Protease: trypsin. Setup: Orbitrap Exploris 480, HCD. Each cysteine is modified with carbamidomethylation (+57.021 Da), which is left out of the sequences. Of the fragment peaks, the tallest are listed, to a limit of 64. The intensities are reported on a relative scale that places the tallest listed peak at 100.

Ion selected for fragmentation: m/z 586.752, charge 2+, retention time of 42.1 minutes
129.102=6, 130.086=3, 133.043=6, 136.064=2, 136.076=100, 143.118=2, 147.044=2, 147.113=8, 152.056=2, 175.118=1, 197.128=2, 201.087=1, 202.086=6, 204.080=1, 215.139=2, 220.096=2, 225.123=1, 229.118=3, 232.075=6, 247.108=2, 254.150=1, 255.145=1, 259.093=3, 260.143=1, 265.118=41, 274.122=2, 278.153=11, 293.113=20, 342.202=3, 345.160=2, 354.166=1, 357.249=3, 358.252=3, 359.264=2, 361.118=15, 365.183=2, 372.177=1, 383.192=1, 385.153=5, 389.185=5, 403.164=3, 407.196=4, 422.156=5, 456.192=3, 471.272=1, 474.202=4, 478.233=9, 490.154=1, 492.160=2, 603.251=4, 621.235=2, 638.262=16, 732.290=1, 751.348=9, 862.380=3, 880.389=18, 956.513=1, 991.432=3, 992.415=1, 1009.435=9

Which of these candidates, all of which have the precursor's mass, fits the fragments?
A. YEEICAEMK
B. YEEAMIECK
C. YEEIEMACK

Candidate A. Matching b and y ions: 10 for A, 6 for B and 7 for C.

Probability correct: 0.99
Peak annotations: 147.11: y1, 278.15: y2, 407.20: y3, 478.23: y4, 638.26: y5, 751.35: y6, 880.39: y7, 1009.44: y8, 293.11: b2, 422.16: b3, 129.10: y1-H2O, 130.09: y1-NH3, 260.14: y2-H2O, 389.19: y3-H2O, 621.24: y5-NH3, 862.38: y7-H2O, 992.42: y8-NH3, 265.12: a2, 201.09: internal AE, 204.08: internal CA-CO, 232.08: internal CA, 259.09: internal EE, 274.12: internal IC, 345.16: internal ICA, 354.17: internal EEI-H2O, 361.12: internal CAE, 372.18: internal EEI, 385.15: internal EIC-H2O, 403.16: internal EIC, 474.20: internal EICA, 492.16: internal CAEM, 133.04: imm. C(cam), 136.08: imm. Y